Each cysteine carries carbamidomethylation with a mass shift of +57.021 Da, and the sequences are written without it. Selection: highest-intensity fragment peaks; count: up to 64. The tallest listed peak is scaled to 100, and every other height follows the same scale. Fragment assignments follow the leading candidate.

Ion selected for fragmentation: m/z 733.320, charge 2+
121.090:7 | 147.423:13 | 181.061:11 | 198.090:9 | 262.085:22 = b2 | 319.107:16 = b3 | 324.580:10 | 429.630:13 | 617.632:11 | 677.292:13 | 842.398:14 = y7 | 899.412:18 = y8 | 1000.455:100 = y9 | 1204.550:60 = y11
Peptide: NM[+15.9949]GFTGGVCVHDR (confidence 90%)
Chemical formula: C59H92N20O20S2
Theoretical neutral mass: 1464.6238 Da
Matched intensity: 73%
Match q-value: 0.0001
Protein's organism: Trichoplusia ni
Neutral mass: 1464.625 Da

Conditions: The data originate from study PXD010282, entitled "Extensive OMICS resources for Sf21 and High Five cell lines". The study covers Spodoptera frugiperda and Trichoplusia ni. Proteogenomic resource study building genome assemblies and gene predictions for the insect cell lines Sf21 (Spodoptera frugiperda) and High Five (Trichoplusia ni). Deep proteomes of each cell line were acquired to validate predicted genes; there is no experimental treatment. Protease used: trypsin. Processing: isotope clusters collapsed and converted to charge 1; other peaks left as measured.